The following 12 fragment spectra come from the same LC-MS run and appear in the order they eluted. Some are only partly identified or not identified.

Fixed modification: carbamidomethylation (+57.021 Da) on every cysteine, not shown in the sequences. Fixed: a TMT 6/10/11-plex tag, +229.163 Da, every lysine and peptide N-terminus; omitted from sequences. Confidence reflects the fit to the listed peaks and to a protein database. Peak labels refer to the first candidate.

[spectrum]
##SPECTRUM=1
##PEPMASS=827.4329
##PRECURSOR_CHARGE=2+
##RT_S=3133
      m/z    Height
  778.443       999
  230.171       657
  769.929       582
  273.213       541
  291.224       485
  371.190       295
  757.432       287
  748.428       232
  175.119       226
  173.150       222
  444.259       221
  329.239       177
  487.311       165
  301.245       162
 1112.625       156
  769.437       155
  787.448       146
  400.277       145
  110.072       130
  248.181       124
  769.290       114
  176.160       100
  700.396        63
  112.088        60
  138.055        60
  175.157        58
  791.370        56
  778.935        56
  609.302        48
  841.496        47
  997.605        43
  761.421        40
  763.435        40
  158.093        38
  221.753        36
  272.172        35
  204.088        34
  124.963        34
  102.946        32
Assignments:
- y_1 +R, 175.119
- b_1 +V, 329.239
- b_2 +A, 400.277
- b_3 +S, 487.311
- b_7, 841.496
- b_8 +R, 997.605
- b_9 +D, 1112.625
- y_1-NH3, 158.093
- y_4-H3PO4, 444.259
- a_1, 301.245
- precursor-H3PO4^2, 778.443
- immonium R-NH3, 112.088
- whole tag, 230.171
Peptide candidates:
  VASPSGLRDS(ph)TVR [possible]
  VASPSGLRDST(ph)VR [possible]
Localization is not certain.
Species: Mus musculus

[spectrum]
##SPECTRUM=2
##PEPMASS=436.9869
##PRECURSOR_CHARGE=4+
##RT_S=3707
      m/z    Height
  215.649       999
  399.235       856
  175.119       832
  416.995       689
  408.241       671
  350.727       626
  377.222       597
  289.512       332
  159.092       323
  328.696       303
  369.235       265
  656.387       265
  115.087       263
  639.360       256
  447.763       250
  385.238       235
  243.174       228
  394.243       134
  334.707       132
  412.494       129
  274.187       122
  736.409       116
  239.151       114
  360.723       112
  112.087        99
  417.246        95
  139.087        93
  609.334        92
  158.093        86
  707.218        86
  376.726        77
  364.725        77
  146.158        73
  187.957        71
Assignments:
- y_1 +R, 175.119
- y_3^2 +VR, 215.649
- y_5 +PE, 656.387
- y_5^2, 328.696
- y_6^2 +P, 377.222
- b_2^2 +VR, 243.174
- b_4^2 +GW, 364.725
- y_1-NH3, 158.093
- y_5-NH3, 639.360
- y_6-NH3, 736.409
- b_5-H3PO4^2, 399.235
- b_6-H3PO4^2, 447.763
- b_9-H3PO4^2, 609.334
- precursor-H3PO4^4, 412.494
- immonium R-NH3, 112.087
- immonium W, 159.092
Peptide candidates:
  VRGWS(ph)PPPEVRR [confident]
Elemental formula: C72[13C]4H123N23[15N]O21P; Bonds covered: 6 of 11

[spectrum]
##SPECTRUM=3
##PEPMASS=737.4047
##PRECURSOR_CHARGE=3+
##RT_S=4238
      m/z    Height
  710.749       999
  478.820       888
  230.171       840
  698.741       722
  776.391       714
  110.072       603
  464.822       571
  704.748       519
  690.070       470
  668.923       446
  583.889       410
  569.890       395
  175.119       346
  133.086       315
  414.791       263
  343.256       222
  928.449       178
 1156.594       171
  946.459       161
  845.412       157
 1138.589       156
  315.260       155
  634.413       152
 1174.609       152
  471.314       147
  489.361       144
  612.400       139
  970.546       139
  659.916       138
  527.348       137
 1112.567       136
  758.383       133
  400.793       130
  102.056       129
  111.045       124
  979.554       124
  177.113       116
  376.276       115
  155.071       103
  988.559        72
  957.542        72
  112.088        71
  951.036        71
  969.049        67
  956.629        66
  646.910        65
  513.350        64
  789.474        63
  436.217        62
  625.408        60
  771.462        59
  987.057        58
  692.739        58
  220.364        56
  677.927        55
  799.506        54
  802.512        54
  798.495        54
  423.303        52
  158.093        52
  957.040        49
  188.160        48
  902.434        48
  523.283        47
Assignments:
- y_1 +R, 175.119
- y_4 +SSS, 436.217
- y_8, 776.391
- b_1 +L, 343.256
- b_2 +Q, 471.314
- b_3^2 +K, 414.791
- b_4 +Q, 956.629
- b_4^2, 478.820
- b_5^2 +P, 527.348
- b_6^2 +L, 583.889
- b_7^2 +T, 634.413
- y_1-NH3, 158.093
- y_8-H2O, 758.383
- y_9-H3PO4, 845.412
- y_10-H3PO4, 946.459
- y_12-H3PO4, 1156.594
- b_7-H2O^2, 625.408
- b_8-H3PO4^2, 668.923
- b_11-H3PO4^2, 789.474
- a_1, 315.260
- precursor-H3PO4^3, 704.748
- immonium R-NH3, 112.088
- whole tag, 230.171
Peptide candidates:
  LQKQPLTS(ph)PGSVSSSR [confident]
Elemental formula: C86[13C]8H163N24[15N]2O32P; Bonds covered: 10 of 15; Species: Mus musculus

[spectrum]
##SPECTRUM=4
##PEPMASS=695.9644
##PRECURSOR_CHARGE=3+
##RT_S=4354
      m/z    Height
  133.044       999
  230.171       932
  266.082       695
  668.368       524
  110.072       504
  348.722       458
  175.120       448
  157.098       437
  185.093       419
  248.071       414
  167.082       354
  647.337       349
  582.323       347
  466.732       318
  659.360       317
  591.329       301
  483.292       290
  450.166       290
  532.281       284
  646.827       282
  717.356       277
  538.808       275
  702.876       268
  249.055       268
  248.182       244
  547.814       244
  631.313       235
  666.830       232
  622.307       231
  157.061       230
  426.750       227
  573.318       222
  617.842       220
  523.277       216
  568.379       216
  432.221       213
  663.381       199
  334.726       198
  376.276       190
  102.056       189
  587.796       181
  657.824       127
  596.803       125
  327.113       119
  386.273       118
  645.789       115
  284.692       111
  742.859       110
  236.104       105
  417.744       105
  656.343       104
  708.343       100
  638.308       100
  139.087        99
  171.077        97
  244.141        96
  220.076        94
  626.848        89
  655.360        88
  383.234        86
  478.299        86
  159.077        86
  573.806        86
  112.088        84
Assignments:
- y_2 +CS, 266.082
- y_4 +PS, 450.166
- b_1 +R, 386.273
- b_8^2, 645.789
- y_2-H2O, 248.071
- b_3-H3PO4, 568.379
- b_3-H3PO4^2, 284.692
- b_4-H3PO4^2, 348.722
- b_5-H3PO4^2, 432.221
- b_7-H3PO4^2, 532.281
- b_8-H3PO4^2, 596.803
- immonium E, 102.056
- immonium R-NH3, 112.088
- immonium C(cam), 133.044
- whole tag, 230.171
Peptide candidates:
  RLS(ph)QS(ph)SLESATSPSCS [probable]
  RLS(ph)QSS(ph)LESATSPSCS [unlikely]
Localization is not certain.
Elemental formula: C74[13C]4H135N22[15N]O37P2S; Bonds covered: 4 of 15; Species: Mus musculus

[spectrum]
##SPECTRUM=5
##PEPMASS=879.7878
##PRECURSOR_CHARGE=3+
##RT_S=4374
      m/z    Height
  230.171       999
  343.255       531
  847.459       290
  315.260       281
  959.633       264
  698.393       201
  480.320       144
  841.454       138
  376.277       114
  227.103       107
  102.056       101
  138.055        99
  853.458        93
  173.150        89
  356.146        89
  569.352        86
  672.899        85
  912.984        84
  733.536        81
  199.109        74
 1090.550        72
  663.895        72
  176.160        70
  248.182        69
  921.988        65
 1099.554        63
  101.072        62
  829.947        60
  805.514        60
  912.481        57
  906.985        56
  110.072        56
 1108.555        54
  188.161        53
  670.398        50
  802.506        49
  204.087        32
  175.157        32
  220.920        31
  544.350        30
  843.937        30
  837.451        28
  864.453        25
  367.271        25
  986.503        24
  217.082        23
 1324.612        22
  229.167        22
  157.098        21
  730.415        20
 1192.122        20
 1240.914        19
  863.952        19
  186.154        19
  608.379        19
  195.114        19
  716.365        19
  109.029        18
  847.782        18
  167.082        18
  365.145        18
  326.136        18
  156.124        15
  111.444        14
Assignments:
- y_1 +K, 376.277
- y_2 +K, 733.536
- y_2^2, 367.271
- y_4 +PE, 959.633
- y_4^2, 480.320
- y_5^2 +Q, 544.350
- y_6^2 +Q, 608.379
- y_7^2 +E, 672.899
- y_8^2 +D, 730.415
- b_1 +L, 343.255
- b_3 +PE, 569.352
- b_4 +E, 698.393
- y_7-H2O^2, 663.895
- b_10-H3PO4, 1324.612
- a_1, 315.260
- a_4, 670.398
- int PEE, 356.146
- immonium Q, 101.072
- immonium E, 102.056
- whole tag, 230.171
Peptide candidates:
  LPEEPS(ph)SEDEQQPEKK [possible]
  LPEEPSS(ph)EDEQQPEKK [possible]
Localization is not certain.
Species: Mus musculus

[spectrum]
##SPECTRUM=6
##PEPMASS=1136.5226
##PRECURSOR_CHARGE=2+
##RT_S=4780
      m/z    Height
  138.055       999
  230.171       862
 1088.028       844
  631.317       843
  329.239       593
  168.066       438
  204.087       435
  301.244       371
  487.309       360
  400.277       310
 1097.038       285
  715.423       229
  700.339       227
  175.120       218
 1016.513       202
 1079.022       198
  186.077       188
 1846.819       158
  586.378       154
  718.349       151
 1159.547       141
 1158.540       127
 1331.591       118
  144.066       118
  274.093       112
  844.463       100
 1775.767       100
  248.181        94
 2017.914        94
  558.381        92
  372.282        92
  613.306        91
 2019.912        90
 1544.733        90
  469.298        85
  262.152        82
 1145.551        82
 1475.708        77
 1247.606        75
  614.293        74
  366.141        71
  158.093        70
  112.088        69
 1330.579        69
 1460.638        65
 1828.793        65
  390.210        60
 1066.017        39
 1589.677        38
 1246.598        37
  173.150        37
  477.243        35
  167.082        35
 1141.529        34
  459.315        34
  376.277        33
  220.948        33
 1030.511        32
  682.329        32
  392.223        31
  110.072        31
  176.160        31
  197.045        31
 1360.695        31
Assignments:
- y_1 +R, 175.120
- y_2 +S, 262.152
- y_3 +Q, 390.210
- y_4 +S, 477.243
- y_6 +PG, 631.317
- b_1 +V, 329.239
- b_2 +A, 400.277
- b_3 +S, 487.309
- b_4 +V, 586.378
- b_5 +E, 715.423
- b_6 +E, 844.463
- b_8 +GD, 1016.513
- b_9 +E, 1145.551
- b_10 +T, 1246.598
- y_1-NH3, 158.093
- y_6-H2O, 613.306
- y_6-NH3, 614.293
- y_7-H3PO4, 700.339
- y_11-H3PO4, 1158.540
- y_13-H3PO4, 1330.579
- b_3-H2O, 469.298
- a_1, 301.244
- a_2, 372.282
- a_3, 459.315
- a_4, 558.381
- immonium R-NH3, 112.088
- whole tag, 230.171
- y_11-H3PO4+i, 1159.547
Peptide candidates:
  VASVEEGDETLDS(ph)PGSQSR [probable]
  VASVEEGDET(ph)LDSPGSQSR [unlikely]
Localization is not certain.
Elemental formula: C86[13C]4H148N24[15N]O41P; Bonds covered: 14 of 18; Species: Mus musculus

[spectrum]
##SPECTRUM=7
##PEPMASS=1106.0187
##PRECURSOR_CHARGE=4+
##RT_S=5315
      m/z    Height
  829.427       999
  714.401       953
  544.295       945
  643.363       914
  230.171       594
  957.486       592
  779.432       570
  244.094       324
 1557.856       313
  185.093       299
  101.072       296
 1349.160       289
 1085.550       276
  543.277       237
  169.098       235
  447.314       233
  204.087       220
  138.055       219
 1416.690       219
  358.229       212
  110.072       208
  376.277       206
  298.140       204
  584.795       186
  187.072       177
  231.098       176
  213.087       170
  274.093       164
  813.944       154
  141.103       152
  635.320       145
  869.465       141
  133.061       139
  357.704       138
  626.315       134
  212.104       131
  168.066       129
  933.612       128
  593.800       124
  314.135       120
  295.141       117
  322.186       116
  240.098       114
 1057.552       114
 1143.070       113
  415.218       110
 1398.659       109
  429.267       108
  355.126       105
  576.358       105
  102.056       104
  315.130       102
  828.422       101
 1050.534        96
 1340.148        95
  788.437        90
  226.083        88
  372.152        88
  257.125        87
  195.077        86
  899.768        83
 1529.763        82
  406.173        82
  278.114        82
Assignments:
- y_1 +K, 376.277
- y_2 +A, 447.314
- y_3 +E, 576.358
- y_4 +K, 933.612
- y_10^2, 828.422
- b_1 +Q, 358.229
- b_2 +A, 429.267
- b_3 +D, 544.295
- b_4 +V, 643.363
- b_5 +A, 714.401
- b_6 +D, 829.427
- b_7 +Q, 957.486
- b_8 +Q, 1085.550
- b_11 +TTE, 1416.690
- b_12 +L, 1529.763
- y_10-H3PO4, 1557.856
- y_10-H3PO4^2, 779.432
- a_8, 1057.552
- int PA-CO, 141.103
- int PA, 169.098
- int AD, 187.072
- int TE-H2O, 213.087
- int TE, 231.098
- int DQ, 244.094
- int QQ, 257.125
- int PAE, 298.140
- int ADQ, 315.130
- int DQQ, 372.152
- immonium Q, 101.072
- immonium E, 102.056
- whole tag, 230.171
Peptide candidates:
  QADVADQQTTELPAENGETENQS(ph)PAS(ph)EEEKEAK [likely]
  QADVADQQTTELPAENGET(ph)ENQSPAS(ph)EEEKEAK [unlikely]
Localization is not certain.
Species: Mus musculus

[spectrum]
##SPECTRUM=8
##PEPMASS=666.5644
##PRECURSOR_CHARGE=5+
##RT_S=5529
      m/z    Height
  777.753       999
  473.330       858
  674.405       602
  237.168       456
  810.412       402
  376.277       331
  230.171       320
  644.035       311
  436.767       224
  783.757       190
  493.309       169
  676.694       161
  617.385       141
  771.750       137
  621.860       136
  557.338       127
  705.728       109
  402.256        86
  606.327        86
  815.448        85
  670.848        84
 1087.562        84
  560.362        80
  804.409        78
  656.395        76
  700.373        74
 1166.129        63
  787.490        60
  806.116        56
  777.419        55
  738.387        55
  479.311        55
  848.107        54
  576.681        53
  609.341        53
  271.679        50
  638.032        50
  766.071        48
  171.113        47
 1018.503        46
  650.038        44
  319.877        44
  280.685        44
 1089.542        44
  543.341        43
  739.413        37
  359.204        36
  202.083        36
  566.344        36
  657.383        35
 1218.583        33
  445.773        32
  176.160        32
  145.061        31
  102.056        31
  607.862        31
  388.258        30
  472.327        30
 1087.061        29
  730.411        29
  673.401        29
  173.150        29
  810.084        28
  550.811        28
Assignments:
- y_1 +K, 376.277
- y_2 +P, 473.330
- y_2^2, 237.168
- y_3 +S, 560.362
- y_3^2, 280.685
- y_4 +G, 617.385
- y_5 +G, 674.405
- y_6 +I, 787.490
- b_3^2 +SKE, 402.256
- b_6^2 +S(ph)LQ, 606.327
- b_7^2 +E, 670.848
- b_10^3 +AGK, 609.341
- b_12^3 +SD, 676.694
- b_13^3 +A, 700.373
- b_14^3 +N, 738.387
- b_16^3 +TD, 810.412
- b_17^3 +L, 848.107
- y_3-NH3, 543.341
- y_3-H2O^2, 271.679
- y_5-H2O, 656.395
- y_5-NH3, 657.383
- b_4-H3PO4^2, 436.767
- b_5-H3PO4^2, 493.309
- b_6-H3PO4^2, 557.338
- b_7-H3PO4^2, 621.860
- b_16-H3PO4^2, 1166.129
- int GS, 145.061
- int IG, 171.113
- int GGS, 202.083
- immonium E, 102.056
- whole tag, 230.171
Peptide candidates:
  SKES(ph)LQEAGKSDANTDLIGGSPK [probable]
  S(ph)KESLQEAGKSDANTDLIGGSPK [unlikely]
Localization is not certain.
Elemental formula: C128[13C]16H243N32[15N]4O50P; Bonds covered: 14 of 22; Species: Mus musculus

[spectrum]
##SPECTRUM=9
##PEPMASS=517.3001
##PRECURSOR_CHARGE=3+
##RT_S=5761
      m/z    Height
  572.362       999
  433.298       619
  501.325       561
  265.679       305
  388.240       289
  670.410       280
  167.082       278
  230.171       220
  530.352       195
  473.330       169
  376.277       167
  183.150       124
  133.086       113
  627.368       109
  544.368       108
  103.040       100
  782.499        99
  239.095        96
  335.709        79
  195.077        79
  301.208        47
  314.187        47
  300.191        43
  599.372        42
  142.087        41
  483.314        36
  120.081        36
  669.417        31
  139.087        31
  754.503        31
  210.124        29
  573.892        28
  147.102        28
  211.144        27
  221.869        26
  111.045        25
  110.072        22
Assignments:
- y_1 +K, 376.277
- y_2 +G, 433.298
- y_3 +P, 530.352
- y_3^2, 265.679
- b_1 +A, 301.208
- b_2 +S, 388.240
- b_3 +L, 501.325
- b_4 +A, 572.362
- b_5 +P, 669.417
- b_6 +L, 782.499
- y_4-H3PO4, 599.372
- y_4-H3PO4^2, 300.191
- y_5-H3PO4, 670.410
- y_5-H3PO4^2, 335.709
- b_3-H2O, 483.314
- a_3, 473.330
- a_4, 544.368
- a_6, 754.503
- int PL-CO, 183.150
- int PL, 211.144
- whole tag, 230.171
Peptide candidates:
  ASLAPLAS(ph)PGK [confident]
Elemental formula: C61[13C]8H119N14[15N]2O21P; Bonds covered: 9 of 10; Species: Mus musculus

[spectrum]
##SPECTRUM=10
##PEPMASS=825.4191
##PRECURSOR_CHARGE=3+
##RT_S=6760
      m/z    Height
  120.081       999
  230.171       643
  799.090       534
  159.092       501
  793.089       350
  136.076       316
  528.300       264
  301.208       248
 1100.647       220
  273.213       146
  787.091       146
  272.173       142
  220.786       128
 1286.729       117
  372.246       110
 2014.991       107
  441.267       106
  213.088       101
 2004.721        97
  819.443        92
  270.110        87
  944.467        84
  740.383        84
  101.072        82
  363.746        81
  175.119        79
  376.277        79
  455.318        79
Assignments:
- y_1 +R, 175.119
- y_2 +P, 272.173
- y_4^2 +PK, 363.746
- b_1 +A, 301.208
- b_2 +A, 372.246
- b_3-H2O, 441.267
- b_4-H3PO4, 528.300
- b_6-H3PO4, 740.383
- b_8-H3PO4, 944.467
- a_1, 273.213
- int PD, 213.088
- int PDG, 270.110
- int PK, 455.318
- immonium Q, 101.072
- immonium F, 120.081
- immonium W, 159.092
- whole tag, 230.171
Peptide candidates:
  AASS(ph)PDGFFWTQGSPKPR [possible]
  AAS(ph)SPDGFFWTQGSPKPR [possible]
Localization is not certain.
Species: Mus musculus

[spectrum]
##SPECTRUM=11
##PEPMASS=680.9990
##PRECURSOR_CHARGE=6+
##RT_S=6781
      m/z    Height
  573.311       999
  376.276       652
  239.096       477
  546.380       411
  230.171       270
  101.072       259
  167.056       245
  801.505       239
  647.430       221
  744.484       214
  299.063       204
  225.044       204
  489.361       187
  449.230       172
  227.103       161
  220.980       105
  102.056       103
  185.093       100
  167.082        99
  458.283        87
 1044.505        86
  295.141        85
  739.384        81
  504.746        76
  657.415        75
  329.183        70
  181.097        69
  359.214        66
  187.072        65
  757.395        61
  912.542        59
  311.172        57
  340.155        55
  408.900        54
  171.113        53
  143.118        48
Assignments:
- y_1 +K, 376.276
- y_2 +L, 489.361
- y_3 +G, 546.380
- y_4 +T, 647.430
- y_5 +P, 744.484
- y_6 +G, 801.505
- b_1 +E, 359.214
- b_2 +V, 458.283
- b_3 +D, 573.311
- b_5 +PS, 757.395
- b_8 +TGE, 1044.505
- y_7-H2O, 912.542
- b_5-H2O, 739.384
- int GL-CO, 143.118
- int PS-H2O, 167.082
- int GL, 171.113
- int PS, 185.093
- int GE, 187.072
- int PE, 227.103
- immonium Q, 101.072
- immonium E, 102.056
- whole tag, 230.171
Peptide candidates:
  EVDPSTGELQS(ph)LQM(ox)PESEGPSSLDPSQEGPTGLK [unlikely]
  EVDPSTGELQSLQM(ox)PES(ph)EGPSSLDPSQEGPTGLK [unlikely]
  EVDPSTGELQSLQM(ox)PESEGPS(ph)SLDPSQEGPTGLK [unlikely]
  EVDPSTGELQSLQM(ox)PESEGPSS(ph)LDPSQEGPTGLK [unlikely]
Localization is not certain.

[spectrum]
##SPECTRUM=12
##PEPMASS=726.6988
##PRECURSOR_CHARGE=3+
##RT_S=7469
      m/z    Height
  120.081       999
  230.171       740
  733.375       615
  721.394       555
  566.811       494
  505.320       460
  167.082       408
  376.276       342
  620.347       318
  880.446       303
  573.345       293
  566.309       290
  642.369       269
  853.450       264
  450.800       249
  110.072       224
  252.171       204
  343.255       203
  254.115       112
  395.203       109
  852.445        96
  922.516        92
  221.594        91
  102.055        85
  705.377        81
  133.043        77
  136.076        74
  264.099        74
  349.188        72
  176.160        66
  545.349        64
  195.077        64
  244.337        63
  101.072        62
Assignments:
- y_1 +K, 376.276
- y_2 +E, 505.320
- y_3 +D, 620.347
- y_4 +T, 721.394
- b_1 +L, 343.255
- b_3 +TE, 573.345
- b_4 +C, 733.375
- b_5 +F, 880.446
- a_3, 545.349
- a_4, 705.377
- a_5, 852.445
- immonium E, 102.055
- immonium F, 120.081
- immonium C(cam), 133.043
- whole tag, 230.171
Peptide candidates:
  LTECFLS(ph)PSLTDEK [probable]
  LTECFLSPS(ph)LTDEK [unlikely]
Localization is not certain.
Elemental formula: C87[13C]8H155N18[15N]2O33PS; Bonds covered: 8 of 13

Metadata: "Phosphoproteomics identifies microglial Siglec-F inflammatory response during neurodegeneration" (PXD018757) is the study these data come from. The sample is from Mus musculus. The sample: method: TMT labelled, phosphopeptide enrichment, LC-MS/MS. Proteolysis: trypsin. Fragmentation by HCD.